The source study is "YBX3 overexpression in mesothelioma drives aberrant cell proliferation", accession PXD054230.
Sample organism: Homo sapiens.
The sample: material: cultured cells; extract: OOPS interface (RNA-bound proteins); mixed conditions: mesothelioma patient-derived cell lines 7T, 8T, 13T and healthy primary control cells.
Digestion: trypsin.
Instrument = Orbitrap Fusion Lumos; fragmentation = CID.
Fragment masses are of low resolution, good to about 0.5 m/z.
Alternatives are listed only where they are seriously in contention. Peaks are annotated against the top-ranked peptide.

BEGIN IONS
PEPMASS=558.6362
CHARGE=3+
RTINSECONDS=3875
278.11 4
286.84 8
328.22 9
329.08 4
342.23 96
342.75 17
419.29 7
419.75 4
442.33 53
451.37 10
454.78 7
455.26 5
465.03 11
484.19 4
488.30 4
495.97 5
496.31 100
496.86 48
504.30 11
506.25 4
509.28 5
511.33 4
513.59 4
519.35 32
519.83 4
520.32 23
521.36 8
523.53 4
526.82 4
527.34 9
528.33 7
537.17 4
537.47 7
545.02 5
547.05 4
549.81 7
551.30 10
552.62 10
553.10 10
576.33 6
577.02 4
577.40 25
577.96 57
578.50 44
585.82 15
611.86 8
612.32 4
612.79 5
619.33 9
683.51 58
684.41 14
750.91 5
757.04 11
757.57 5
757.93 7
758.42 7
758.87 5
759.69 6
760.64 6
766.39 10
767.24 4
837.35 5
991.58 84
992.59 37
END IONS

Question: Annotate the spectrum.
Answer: 504.30 y4 | 619.33 y5 +D | 766.39 y6 +F | 991.58 y9 +PGA | 496.31 y9^2 | 442.33 b1 +(tmtpro)-H | 683.51 b3 +IQ | 342.23 b3^2 | 454.78 b6^2 +PGA | 585.82 b8^2 +FD | 551.30 y10-18^2 | 537.47 b2-18 | 519.35 b7-18^2 | 527.34 a2 | 552.62 parent-18^3 | 684.41 b3+i | 767.24 y6+i | 992.59 y9+i

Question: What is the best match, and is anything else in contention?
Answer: (tmtpro)-HIQPGAFDTLDR
Probability correct: 98%

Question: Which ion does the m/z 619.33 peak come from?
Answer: At m/z 619.33: y5, corresponding to the last 5 residues (DTLDR), charge 1+.

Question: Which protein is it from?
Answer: Vasorin (VASN, Q6EMK4), residues 138 to 149.

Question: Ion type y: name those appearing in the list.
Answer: y4, y5, y6 and y9.

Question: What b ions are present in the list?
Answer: b1, b3, b6 and b8.